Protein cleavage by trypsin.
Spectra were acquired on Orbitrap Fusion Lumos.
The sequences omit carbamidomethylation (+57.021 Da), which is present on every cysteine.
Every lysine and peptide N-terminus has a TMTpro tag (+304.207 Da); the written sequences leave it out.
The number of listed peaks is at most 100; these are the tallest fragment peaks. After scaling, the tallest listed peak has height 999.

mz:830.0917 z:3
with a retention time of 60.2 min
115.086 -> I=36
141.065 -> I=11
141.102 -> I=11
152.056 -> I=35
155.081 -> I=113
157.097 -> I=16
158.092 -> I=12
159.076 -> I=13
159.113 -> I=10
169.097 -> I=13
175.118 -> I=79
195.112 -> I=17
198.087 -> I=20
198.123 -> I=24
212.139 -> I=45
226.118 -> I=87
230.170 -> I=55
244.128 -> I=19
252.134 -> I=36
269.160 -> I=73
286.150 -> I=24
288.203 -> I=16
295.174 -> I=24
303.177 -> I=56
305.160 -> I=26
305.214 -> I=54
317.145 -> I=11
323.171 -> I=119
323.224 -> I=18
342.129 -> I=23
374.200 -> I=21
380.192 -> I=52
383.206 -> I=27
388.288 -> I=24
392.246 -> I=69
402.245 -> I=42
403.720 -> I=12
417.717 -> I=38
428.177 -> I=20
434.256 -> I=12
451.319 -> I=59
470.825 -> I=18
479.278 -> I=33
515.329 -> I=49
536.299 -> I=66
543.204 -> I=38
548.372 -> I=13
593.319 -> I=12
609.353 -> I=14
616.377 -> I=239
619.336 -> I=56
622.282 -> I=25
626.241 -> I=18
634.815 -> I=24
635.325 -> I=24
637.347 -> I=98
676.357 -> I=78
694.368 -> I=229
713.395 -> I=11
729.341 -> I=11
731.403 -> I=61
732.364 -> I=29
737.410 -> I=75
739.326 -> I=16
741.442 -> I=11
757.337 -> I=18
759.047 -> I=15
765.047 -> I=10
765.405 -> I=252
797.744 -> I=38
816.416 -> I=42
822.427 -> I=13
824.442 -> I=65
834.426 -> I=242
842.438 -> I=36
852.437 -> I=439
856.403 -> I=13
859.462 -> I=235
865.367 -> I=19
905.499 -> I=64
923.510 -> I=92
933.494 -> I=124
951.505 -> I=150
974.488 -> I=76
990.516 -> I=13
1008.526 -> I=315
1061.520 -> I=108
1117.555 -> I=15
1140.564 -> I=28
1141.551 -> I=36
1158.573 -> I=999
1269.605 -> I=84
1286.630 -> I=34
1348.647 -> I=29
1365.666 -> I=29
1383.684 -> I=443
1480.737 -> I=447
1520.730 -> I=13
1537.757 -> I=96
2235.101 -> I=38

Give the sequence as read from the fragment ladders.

The neutral mass calculated from the precursor m/z 830.0917 and charge 3+ is 2487.253 Da.

Here is the y series, read from the C-terminus and starting from water plus a proton (19.018):
y1 175.118: +156.100 = R
y2 303.177: +128.059 = Q
y3 402.245: +99.068 = V
y4 515.329: +113.084 = L/I
y5 616.377: +101.048 = T
y6 731.403: +115.026 = D
y7 859.462: +128.059 = Q
y8 974.488: +115.026 = D
y9 1061.520: +87.032 = S
y10 1158.573: +97.053 = P
y11 1286.630: +128.057 = Q
y12 1383.684: +97.054 = P
y13 1480.737: +97.053 = P
y14 1537.757: +57.020 = G
From the end of the y ladder to the whole peptide (MH+): 950.50 = a gap, left open

b fragments, read from the N-terminus, starting with one proton (1.007):
b1 392.246: +391.239 = S with the terminal +304.21
b2 479.278: +87.032 = S
b3 536.299: +57.021 = G
b4 637.347: +101.048 = T
b5 694.368: +57.021 = G
b6 765.405: +71.037 = A
b7 852.437: +87.032 = S
b8 951.505: +99.068 = V
b9 1008.526: +57.021 = G

So the match is SSGTGASVGPPQPSDQDTLVQR, and its mass works out to 2487.253 Da. Telling L from I takes more than these masses.

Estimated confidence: 0.99
Identified fragments: 141.065 int. GT-H2O, 155.081 int. GP, 157.097 int. VG, 158.092 y1-NH3, 159.076 int. GT, 175.118 y1, 195.112 int. PP, 198.123 int. PQ-CO, 226.118 int. PQ, 244.128 int. SVG, 252.134 int. GPP, 286.150 y2-NH3, 303.177 y2, 305.214 cleaved tag, 317.145 int. TGAS, 323.171 int. PPQ, 380.192 int. GPPQ, 392.246 b1, 402.245 y3, 428.177 int. QPSD, 479.278 b2, 515.329 y4, 536.299 b3, 543.204 int. PSDQD, 609.353 a4, 616.377 y5, 619.336 b4-H2O, 622.282 int. PPQPSD, 634.815 y11-H2O^2, 637.347 b4, 676.357 b5-H2O, 694.368 b5, 713.395 y6-H2O, 731.403 y6, 732.364 y13-NH3^2, 737.410 a6, 765.405 b6, 824.442 a7, 834.426 b7-H2O, 842.438 y7-NH3, 852.437 b7, 859.462 y7, 923.510 a8, 933.494 b8-H2O, 951.505 b8, 974.488 y8, 990.516 b9-H2O, 1008.526 b9, 1061.520 y9, 1140.564 y10-H2O, 1141.551 y10-NH3, 1158.573 y10, 1269.605 y11-NH3, 1286.630 y11, 1365.666 y12-H2O, 1383.684 y12, 1480.737 y13, 1520.730 y14-NH3, 1537.757 y14